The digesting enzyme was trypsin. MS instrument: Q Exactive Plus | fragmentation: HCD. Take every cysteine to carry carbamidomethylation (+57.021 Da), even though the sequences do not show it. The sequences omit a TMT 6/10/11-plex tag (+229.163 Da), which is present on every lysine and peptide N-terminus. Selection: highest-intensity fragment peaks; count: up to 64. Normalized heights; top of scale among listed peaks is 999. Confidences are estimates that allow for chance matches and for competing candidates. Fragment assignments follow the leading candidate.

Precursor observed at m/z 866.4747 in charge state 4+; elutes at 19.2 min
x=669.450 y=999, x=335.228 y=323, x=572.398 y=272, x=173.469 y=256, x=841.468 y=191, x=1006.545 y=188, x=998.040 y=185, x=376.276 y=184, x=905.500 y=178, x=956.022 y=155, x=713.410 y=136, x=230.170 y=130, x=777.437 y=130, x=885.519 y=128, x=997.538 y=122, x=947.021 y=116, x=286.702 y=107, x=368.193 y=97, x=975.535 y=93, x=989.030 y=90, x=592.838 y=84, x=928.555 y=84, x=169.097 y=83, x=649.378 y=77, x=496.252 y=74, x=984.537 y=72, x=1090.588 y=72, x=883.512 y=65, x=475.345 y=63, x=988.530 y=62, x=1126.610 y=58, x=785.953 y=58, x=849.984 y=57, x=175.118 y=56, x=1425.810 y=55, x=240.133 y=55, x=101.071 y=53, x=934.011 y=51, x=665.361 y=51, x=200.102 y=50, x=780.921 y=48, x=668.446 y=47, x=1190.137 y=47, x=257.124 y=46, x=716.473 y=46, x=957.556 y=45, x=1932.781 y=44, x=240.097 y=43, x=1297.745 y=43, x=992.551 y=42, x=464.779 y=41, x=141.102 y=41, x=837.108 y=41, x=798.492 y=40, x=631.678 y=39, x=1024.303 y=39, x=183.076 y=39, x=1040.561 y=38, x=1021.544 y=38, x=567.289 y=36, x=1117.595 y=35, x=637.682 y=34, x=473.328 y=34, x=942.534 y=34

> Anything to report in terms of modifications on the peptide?
No, none.

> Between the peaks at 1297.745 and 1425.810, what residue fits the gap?
Delta = 128.065; match: glutamine (Q) (residue mass 128.059).

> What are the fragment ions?
376.276: y1
475.345: y2
572.398: y3
286.702: y3^2+
669.450: y4
335.228: y4^2+
798.492: y5
885.519: y6
716.473: b2
928.555: b4
464.779: b4^2+
592.838: b6^2+
1297.745: b7
649.378: b7^2+
1425.810: b8
713.410: b8^2+
777.437: b9^2+
841.468: b10^2+
905.500: b11^2+
956.022: b12^2+
1006.545: b13^2+
1090.588: b15^2+
1190.137: b17^2+
947.021: b12-H2O^2+
997.538: b13-H2O^2+
998.040: b13-NH3^2+
1117.595: b16-NH3^2+
141.102: int. PA-CO
169.097: int. PA
200.102: int. AQ
240.133: int. PAA
257.124: int. QQ
368.193: int. PAAQ
496.252: int. PAAQQ
567.289: int. PAAQQA
101.071: Imm-Q
230.170: intact tag

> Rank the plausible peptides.
1. KEPDQQLQQQQTTPAAQQASEPPVK [0.99]

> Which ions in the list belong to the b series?
b2, b4, b6, b7, b8, b9, b10, b11, b12, b13, b15 and b17.

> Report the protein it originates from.
non-specific serine/threonine protein kinase (CTHT_0025530, G0S601, Chaetomium thermophilum), residues 959 to 983.